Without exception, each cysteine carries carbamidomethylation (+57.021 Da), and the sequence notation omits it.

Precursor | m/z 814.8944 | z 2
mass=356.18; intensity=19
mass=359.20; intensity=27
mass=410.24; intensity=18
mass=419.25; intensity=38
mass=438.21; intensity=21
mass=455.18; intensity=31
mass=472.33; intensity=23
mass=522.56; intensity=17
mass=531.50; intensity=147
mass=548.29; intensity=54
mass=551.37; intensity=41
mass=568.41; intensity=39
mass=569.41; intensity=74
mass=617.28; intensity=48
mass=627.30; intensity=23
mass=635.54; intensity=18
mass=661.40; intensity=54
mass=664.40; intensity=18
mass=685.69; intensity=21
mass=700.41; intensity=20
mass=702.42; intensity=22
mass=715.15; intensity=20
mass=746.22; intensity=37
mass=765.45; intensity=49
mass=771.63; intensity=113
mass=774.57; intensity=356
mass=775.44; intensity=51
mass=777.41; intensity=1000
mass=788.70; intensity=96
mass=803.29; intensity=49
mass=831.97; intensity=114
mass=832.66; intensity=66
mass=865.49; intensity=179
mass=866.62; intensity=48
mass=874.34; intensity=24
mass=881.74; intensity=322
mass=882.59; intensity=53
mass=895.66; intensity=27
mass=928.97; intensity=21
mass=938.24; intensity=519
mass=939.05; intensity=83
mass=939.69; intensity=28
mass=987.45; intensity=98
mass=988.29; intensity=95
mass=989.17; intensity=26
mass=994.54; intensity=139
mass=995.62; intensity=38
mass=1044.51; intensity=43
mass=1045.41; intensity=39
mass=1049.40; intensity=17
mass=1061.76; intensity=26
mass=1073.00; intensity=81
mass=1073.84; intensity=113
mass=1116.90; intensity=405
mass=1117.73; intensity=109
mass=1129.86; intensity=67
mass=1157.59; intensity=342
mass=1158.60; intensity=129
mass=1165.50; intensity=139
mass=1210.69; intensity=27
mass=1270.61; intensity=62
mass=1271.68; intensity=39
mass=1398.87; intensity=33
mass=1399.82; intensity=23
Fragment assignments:
y_3 +YAR[+10.0083] 419.25
y_4 +E 548.29
y_5 +L 661.40
y_7 +GF 865.49
y_8 +E 994.54
y_9 +Y 1157.59
y_10 +I 1270.61
y_12 +GA 1398.87
b_4 359.20
b_5 +I 472.33
b_11 1210.69
b_6-H2O 617.28
y_7 13C 866.62
y_8 13C 995.62
y_9 13C 1158.60
y_10 13C 1271.68
y_12 13C 1399.82
What it could be:
* TEGAIYEGFLEYAR[+10.0083] [0.99]
Formula: C68[13C]6H107N13[15N]4O24 | Calculated monoisotopic mass: 1627.7758 Da | Backbone bonds with an ion: 8 of 13 | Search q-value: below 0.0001 | Protein: Carboxylesterase (NWMN_0748, A0A0H3K7L4) | Observed mass: 1627.774 Da

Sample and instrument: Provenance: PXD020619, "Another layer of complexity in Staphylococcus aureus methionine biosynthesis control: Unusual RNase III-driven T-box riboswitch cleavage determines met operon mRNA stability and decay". Sample from Staphylococcus aureus subsp. aureus str. Newman. Experimental condition: strain: Newman; material: cells; medium: chemically defined medium without methionine; treatment: methionine addition after methionine deprivation; dose: 10 mM methionine. Digestion of the proteins employed trypsin. Fragment masses are of low resolution, good to about 0.5 m/z.